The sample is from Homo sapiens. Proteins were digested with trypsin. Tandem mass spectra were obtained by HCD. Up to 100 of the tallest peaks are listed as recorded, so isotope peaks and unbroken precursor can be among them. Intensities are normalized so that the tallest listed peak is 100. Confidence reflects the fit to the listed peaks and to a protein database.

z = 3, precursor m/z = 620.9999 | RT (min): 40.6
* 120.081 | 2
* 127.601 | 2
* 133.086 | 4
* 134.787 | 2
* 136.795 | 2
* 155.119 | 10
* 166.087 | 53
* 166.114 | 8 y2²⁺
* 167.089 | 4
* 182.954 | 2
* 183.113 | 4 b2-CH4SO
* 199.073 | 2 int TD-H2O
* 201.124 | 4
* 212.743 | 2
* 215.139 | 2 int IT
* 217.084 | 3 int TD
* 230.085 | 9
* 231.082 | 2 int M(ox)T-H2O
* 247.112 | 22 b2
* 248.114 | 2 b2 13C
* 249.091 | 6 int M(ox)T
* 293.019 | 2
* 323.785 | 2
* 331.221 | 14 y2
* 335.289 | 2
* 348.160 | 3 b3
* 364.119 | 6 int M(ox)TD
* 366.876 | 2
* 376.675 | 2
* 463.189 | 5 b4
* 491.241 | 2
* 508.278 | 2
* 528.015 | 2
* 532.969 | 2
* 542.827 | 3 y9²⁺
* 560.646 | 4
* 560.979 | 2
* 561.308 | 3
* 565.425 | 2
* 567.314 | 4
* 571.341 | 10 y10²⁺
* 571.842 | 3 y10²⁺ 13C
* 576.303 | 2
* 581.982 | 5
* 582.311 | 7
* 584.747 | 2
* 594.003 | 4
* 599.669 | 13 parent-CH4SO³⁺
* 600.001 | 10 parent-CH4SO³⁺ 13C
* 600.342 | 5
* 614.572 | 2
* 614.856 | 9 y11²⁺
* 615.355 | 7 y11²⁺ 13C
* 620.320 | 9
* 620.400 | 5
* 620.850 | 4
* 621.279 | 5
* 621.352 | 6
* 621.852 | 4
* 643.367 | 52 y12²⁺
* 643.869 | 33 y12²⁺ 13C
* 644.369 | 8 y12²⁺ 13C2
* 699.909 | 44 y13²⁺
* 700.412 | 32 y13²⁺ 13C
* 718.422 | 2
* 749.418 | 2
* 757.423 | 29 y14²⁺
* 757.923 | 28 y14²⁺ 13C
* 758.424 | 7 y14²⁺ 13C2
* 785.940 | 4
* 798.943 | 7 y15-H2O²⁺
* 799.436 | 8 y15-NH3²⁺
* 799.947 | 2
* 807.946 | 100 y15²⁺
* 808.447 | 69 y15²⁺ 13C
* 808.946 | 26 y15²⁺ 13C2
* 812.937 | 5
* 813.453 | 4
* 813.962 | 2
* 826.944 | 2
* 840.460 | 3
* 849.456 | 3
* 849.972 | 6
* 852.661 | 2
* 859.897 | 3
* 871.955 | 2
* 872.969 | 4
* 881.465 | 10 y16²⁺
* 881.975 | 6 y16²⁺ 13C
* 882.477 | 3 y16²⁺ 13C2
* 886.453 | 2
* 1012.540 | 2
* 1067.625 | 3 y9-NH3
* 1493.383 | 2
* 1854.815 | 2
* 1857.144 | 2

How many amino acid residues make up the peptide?
17 residues in total.

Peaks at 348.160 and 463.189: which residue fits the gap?
The gap equals 115.029 and corresponds to aspartate (D), which has a residue mass of 115.027.

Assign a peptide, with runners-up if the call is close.
VM(ox)TDLGSGPITLLTDRR (confident)

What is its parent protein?
Laminin subunit alpha-1 (LAMA1, P25391), residues 2365 to 2381.

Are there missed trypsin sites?
1 left uncut: after R16.